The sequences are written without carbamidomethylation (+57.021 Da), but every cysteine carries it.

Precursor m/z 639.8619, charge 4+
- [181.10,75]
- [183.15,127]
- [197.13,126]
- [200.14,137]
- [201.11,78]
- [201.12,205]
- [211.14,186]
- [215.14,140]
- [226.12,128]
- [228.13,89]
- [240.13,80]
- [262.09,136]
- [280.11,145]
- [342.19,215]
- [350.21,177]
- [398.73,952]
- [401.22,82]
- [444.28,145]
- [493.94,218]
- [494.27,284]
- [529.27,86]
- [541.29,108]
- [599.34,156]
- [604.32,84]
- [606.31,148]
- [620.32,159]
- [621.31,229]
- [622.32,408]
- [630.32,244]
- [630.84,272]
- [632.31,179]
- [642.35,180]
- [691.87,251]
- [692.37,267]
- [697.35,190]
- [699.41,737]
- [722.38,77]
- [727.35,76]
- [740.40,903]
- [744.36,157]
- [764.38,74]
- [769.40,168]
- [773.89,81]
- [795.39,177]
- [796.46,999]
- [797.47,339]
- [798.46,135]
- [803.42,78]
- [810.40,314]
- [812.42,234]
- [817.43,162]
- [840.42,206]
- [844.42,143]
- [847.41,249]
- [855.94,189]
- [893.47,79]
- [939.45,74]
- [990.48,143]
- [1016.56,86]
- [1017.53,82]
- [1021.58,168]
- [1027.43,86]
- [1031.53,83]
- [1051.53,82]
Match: MPLAQKPALAPKPTSQTPPASPLSK [strong]
Modified residues: none
Molecular formula: C115H194N30O33S
Mass error: +1.5 ppm
Bonds covered: 6 of 24
Source protein: Capping protein-inhibiting regulator of actin dynamics (CRACD, Q6ZU35)
Protein's organism: Homo sapiens
Explained peaks: 201.11 [a2]; 342.19 [b3]; 350.21 [y7++]; 398.73 [y8++]; 444.28 [y4]; 541.29 [b5]; 699.41 [y7]; 796.46 [y8]; 1021.58 [b10]

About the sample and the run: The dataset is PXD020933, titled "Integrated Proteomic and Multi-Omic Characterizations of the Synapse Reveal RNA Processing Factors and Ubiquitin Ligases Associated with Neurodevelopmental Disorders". Species in the dataset: Homo sapiens and Mus musculus. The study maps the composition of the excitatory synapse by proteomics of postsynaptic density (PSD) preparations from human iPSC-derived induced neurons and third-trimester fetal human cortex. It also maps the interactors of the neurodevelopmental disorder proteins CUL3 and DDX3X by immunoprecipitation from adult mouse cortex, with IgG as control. Experimental condition: strain: hiPSC-derived induced neurons; material: induced neurons; time: 3 weeks; extract: postsynaptic density fraction. Protein digestion was performed with trypsin. MS2 spectra: HCD, acquired on Q Exactive.